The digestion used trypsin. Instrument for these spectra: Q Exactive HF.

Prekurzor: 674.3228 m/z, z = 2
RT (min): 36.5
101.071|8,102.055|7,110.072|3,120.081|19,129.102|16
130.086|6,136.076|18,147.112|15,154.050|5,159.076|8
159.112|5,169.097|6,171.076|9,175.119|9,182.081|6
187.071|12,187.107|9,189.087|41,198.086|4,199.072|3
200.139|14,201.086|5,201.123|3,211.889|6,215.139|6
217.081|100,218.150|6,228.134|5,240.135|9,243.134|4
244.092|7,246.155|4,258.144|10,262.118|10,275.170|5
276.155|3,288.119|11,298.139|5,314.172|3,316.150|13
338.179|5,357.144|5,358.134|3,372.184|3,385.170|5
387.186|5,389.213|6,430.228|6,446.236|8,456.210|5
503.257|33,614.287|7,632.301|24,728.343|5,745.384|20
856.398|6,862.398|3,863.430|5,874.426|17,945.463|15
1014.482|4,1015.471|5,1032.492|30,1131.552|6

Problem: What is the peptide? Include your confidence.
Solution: SEVSAEIEGGNQK
ID confidence: firm, 99%
Other candidates: -

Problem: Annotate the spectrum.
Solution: 147.112 [y(1)]; 275.170 [y(2)]; 389.213 [y(3)]; 446.236 [y(4)]; 503.257 [y(5)]; 632.301 [y(6)]; 745.384 [y(7)]; 874.426 [y(8)]; 945.463 [y(9)]; 1032.492 [y(10)]; 217.081 [b(2)]; 316.150 [b(3)]; 129.102 [y(1)-H2O]; 130.086 [y(1)-NH3]; 258.144 [y(2)-NH3]; 372.184 [y(3)-NH3]; 614.287 [y(6)-H2O]; 1014.482 [y(10)-H2O]; 1015.471 [y(10)-NH3]; 199.072 [b(2)-H2O]; 298.139 [b(3)-H2O]; 385.170 [b(4)-H2O]; 456.210 [b(5)-H2O]; 189.087 [a(2)]; 159.076 [int SA]; 159.112 [int VS-CO]; 169.097 [int VS-H2O]; 187.071 [int EG]; 187.107 [int VS]; 201.086 [int AE]; 215.139 [int EI-CO]; 243.134 [int EI]; 244.092 [int EGG]; 288.119 [int SAE]; 314.172 [int AEI]; 358.134 [int EGGN]; 387.186 [int EVSA]; 101.071 [imm(Q)]; 102.055 [imm(E)]

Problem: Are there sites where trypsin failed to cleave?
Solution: None were missed.

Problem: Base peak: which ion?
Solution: m/z 217.081 is labelled b(2), which refers to the first 2 residues (SE), charge 1+.